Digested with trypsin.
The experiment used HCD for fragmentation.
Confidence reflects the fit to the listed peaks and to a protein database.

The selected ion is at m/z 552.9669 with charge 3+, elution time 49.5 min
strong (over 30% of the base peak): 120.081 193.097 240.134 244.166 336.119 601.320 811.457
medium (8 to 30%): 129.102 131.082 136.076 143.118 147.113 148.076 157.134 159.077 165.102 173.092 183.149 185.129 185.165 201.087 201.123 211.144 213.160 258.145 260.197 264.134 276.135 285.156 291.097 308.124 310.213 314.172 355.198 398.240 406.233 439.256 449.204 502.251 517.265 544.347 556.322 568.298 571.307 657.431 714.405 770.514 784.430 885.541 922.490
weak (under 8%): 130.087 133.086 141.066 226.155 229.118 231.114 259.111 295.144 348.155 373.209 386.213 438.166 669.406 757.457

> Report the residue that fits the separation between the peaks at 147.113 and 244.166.
Subtraction gives 97.053, which matches the residue mass of proline (P) (97.053).

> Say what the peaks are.
y1 +K (147.113), y2 +P (244.166), y3 +E (373.209), y4 +E (502.251), y5 +V (601.320), y6 +L (714.405), y7 +P (811.457), y7++ (406.233), b2 +GT (159.077), b3 +V (258.145), b6 +LAE (571.307), y1-H2O (129.102), y1-NH3 (130.087), y2-H2O (226.155), y3-H2O (355.198), y8-NH3 (922.490), b2-H2O (141.066), b3-H2O (240.134), a2 (131.082), int. PLV (310.213), int. LAE (314.172), int. AEF (348.155), int. PLVE (439.256), int. PLVEE (568.298), Imm-F (120.081)

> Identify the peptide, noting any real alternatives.
GTVLAEFQPLVEEPK (prob. 0.99)

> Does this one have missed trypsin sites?
No site was missed.